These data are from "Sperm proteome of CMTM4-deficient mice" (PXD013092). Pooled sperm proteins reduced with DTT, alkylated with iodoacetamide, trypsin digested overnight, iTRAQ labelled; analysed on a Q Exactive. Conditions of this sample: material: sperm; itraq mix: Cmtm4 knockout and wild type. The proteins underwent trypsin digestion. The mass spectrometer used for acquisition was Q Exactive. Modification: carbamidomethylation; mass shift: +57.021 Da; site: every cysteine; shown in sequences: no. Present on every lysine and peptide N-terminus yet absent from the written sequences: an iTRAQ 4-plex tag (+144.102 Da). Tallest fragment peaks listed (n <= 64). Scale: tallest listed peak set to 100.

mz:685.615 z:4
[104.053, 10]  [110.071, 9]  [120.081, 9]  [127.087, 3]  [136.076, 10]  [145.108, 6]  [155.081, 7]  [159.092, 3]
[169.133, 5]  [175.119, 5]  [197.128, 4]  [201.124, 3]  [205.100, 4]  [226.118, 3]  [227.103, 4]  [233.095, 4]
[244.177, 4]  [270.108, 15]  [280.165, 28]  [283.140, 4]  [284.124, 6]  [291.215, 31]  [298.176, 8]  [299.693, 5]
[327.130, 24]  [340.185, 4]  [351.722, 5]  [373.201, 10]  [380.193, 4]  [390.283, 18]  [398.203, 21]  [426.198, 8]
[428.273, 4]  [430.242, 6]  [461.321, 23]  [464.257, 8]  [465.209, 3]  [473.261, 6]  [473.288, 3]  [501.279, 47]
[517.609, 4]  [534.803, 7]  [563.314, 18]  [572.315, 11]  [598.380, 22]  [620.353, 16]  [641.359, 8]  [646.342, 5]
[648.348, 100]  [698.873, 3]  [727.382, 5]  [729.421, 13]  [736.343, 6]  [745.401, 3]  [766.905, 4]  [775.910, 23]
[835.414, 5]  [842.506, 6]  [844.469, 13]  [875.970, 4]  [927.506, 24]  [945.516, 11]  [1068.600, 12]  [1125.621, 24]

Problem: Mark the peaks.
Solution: y1 +K at 291.215; y2 +V at 390.283; y3 +A at 461.321; y4 +H at 598.380; y4(2+) at 299.693; y5 +M at 729.421; y6 +L at 842.506; y8 +PE at 1068.600; y8(2+) at 534.803; y9 +G at 1125.621; y9(2+) at 563.314; y11(2+) +GV at 641.359; y12(2+) +D at 698.873; y13(2+) +G at 727.382; y14(2+) +P at 775.910; y14(3+) at 517.609; b1 +V at 244.177; b3 +EG at 430.242; b4 +A at 501.279; b5 +F at 648.348; b6 +P at 745.401; b7 +V at 844.469; b8 +T at 945.516; y14-18(2+) at 766.905; b8-18 at 927.506; a4 at 473.288; a5 at 620.353; internal-PG-28 at 127.087; internal-PG at 155.081; internal-PV-28 at 169.133; internal-PV at 197.128; internal-VT at 201.124; internal-TM-28 at 205.100; internal-PE at 227.103; internal-TM at 233.095; internal-PGD at 270.108; internal-PVT-18 at 280.165; internal-GPE at 284.124; internal-PVT at 298.176; internal-PGDG at 327.130; internal-PEL at 340.185; internal-PGDGV at 426.198; imm. M at 104.053; imm. H at 110.071; imm. F at 120.081; tag ion at 145.108

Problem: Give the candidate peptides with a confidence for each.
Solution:
#1 VEGAFPVTMLPGDGVGPELMHAVK (secure)

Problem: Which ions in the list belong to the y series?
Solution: y1, y2, y3, y4, y5, y6, y8, y9, y11, y12, y13 and y14.

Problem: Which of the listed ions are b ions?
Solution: b1, b3, b4, b5, b6, b7 and b8.